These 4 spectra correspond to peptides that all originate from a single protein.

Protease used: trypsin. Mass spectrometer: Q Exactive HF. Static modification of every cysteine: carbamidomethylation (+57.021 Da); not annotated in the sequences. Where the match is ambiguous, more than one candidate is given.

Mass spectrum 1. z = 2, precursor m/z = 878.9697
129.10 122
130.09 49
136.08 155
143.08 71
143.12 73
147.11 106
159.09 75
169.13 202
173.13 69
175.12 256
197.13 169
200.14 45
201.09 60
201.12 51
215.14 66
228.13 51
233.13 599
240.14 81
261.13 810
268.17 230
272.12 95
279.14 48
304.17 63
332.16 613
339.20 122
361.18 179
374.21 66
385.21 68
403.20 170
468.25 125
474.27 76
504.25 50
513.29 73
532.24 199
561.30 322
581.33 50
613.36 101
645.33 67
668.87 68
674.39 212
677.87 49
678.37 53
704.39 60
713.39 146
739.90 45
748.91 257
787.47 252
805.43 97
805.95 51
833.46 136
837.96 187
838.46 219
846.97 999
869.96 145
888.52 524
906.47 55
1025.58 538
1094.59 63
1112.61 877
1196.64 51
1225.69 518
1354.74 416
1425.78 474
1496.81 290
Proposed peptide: M(+15.99)LAAELSHTLLSLGER (secure, 99%)
Fragment annotation: 143.08 [int(AA)]; 173.13 [int(LS-28)]; 175.12 [y(1)]; 197.13 [b(2)-64]; 201.09 [int(AE)]; 201.12 [int(LS)]; 215.14 [int(TL)]; 233.13 [a(2)]; 261.13 [b(2)]; 268.17 [b(3)-64]; 272.12 [int(AAE)]; 304.17 [a(3)]; 332.16 [b(3)]; 339.20 [b(4)-64]; 361.18 [y(3)]; 385.21 [int(LAAE)]; 403.20 [b(4)]; 468.25 [b(5)-64]; 474.27 [y(4)]; 504.25 [a(5)]; 513.29 [y(9)^2]; 532.24 [b(5)]; 561.30 [y(5)]; 581.33 [b(6)-64]; 613.36 [y(11)^2]; 645.33 [b(6)]; 668.87 [y(12)-18^2]; 674.39 [y(6)]; 677.87 [y(12)^2]; 678.37 [y(12)^2 M+1]; 704.39 [y(13)-18^2]; 713.39 [y(13)^2]; 739.90 [y(14)-18^2]; 748.91 [y(14)^2]; 787.47 [y(7)]; 846.97 [prec-64^2]; 869.96 [prec-18^2]; 888.52 [y(8)]; 906.47 [b(9)-64]; 1025.58 [y(9)]; 1094.59 [y(10)-18]; 1112.61 [y(10)]; 1196.64 [b(11)]; 1225.69 [y(11)]; 1354.74 [y(12)]; 1425.78 [y(13)]; 1496.81 [y(14)]

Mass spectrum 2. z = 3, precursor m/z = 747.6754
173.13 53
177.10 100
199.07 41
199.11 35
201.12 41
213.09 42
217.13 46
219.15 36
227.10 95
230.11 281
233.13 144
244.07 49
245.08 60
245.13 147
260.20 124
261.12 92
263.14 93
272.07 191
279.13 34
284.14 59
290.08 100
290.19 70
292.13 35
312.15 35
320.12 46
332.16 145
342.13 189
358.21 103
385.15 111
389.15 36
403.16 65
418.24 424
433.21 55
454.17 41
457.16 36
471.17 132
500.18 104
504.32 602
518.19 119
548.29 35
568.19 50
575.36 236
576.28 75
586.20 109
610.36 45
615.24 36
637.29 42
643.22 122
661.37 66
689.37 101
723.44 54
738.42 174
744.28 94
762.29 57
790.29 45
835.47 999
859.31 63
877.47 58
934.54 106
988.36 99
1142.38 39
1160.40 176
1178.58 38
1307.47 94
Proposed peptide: ECLDPEDEDGFVPYAPFLK (secure, 99%)
Fragment annotation: 199.11 [int(PE-28)]; 213.09 [int(DP)]; 217.13 [int(PF-28)]; 227.10 [int(PE)]; 233.13 [int(PY-28)]; 245.08 [int(ED)]; 245.13 [int(PF)]; 260.20 [y(2)]; 261.12 [int(PY)]; 272.07 [b(2)-18]; 290.08 [b(2)]; 320.12 [int(DGF)]; 332.16 [int(PYA)]; 342.13 [int(DPE)]; 358.21 [int(PFL)]; 385.15 [b(3)-18]; 389.15 [int(CLD)]; 403.16 [b(3)]; 418.24 [y(7)^2]; 457.16 [int(DPED)]; 471.17 [int(PEDE)]; 500.18 [b(4)-18]; 504.32 [y(4)]; 518.19 [b(4)]; 575.36 [y(5)]; 576.28 [int(PYAPF)]; 586.20 [int(PEDED)]; 643.22 [int(PEDEDG)]; 689.37 [int(PYAPFL)]; 738.42 [y(6)]; 744.28 [b(6)]; 835.47 [y(7)]; 859.31 [b(7)]; 934.54 [y(8)]; 988.36 [b(8)]; 1142.38 [b(10)-18]; 1160.40 [b(10)]; 1307.47 [b(11)]

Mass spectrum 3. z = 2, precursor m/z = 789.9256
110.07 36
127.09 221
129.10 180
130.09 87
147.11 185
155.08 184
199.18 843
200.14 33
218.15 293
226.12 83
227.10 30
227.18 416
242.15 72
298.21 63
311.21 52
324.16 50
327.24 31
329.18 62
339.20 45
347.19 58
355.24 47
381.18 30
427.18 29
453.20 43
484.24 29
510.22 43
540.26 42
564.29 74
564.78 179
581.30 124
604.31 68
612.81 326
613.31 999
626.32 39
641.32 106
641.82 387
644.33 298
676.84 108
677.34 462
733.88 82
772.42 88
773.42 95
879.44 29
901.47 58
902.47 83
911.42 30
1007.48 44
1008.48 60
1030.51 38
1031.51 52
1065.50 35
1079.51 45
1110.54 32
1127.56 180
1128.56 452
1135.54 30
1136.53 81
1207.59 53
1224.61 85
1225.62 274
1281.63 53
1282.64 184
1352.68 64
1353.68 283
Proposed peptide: LIAGPPEEKPAEEAK (secure, 99%)
Fragment annotation: 127.09 [int(GP-28)]; 129.10 [y(1)-18]; 130.09 [y(1)-17]; 147.11 [y(1)]; 155.08 [int(GP)]; 199.18 [a(2)]; 200.14 [y(2)-18]; 218.15 [y(2)]; 226.12 [int(AGP)]; 227.10 [int(PE)]; 227.18 [b(2)]; 242.15 [int(IAG)]; 298.21 [b(3)]; 324.16 [int(PPE)]; 327.24 [a(4)]; 329.18 [y(3)-18]; 339.20 [int(IAGP)]; 347.19 [y(3)]; 355.24 [b(4)]; 381.18 [int(GPPE)]; 427.18 [int(PAEE)]; 453.20 [int(PPEE)]; 484.24 [int(PEEK)]; 564.29 [y(10)^2]; 581.30 [int(PPEEK)]; 612.81 [y(11)^2]; 626.32 [y(6)-18]; 641.32 [y(12)^2]; 644.33 [y(6)]; 676.84 [y(13)^2]; 772.42 [y(7)]; 901.47 [y(8)]; 1030.51 [y(9)]; 1110.54 [y(10)-17]; 1127.56 [y(10)]; 1207.59 [y(11)-17]; 1224.61 [y(11)]; 1281.63 [y(12)]; 1352.68 [y(13)]

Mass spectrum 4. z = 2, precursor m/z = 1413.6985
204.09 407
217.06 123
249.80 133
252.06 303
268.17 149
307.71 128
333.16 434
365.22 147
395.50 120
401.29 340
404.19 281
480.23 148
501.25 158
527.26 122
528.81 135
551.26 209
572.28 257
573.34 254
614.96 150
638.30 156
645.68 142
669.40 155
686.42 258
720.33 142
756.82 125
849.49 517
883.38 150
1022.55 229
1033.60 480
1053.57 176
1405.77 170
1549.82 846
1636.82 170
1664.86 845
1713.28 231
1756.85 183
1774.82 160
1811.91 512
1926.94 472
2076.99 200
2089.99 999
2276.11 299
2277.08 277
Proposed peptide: ANFAFSVYDFDGSGTVDAIYLGDLLR (secure, 99%)
Fragment annotation: 333.16 [b(3)]; 401.29 [y(3)]; 404.19 [b(4)]; 551.26 [b(5)]; 573.34 [y(5)]; 638.30 [b(6)]; 669.40 [y(6)-17]; 686.42 [y(6)]; 720.33 [b(7)-17]; 849.49 [y(7)]; 1033.60 [y(9)]; 1405.77 [y(13)]; 1549.82 [y(15)]; 1664.86 [y(16)]; 1811.91 [y(17)]; 1926.94 [y(18)]; 2089.99 [y(19)]; 2276.11 [y(21)]

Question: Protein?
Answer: Myosin light chain alkali (A0A9E7YV02, Locusta migratoria).

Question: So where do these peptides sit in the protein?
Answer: ANFAFSVYDFDGSGTVDAIYLGDLLR (12-37), MLAAELSHTLLSLGER (101-116), ECLDPEDEDGFVPYAPFLK (128-146), LIAGPPEEKPAEEAK (148-162).

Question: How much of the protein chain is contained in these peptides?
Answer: Of the 162 residues in the protein, the peptides cover 76, or 47%.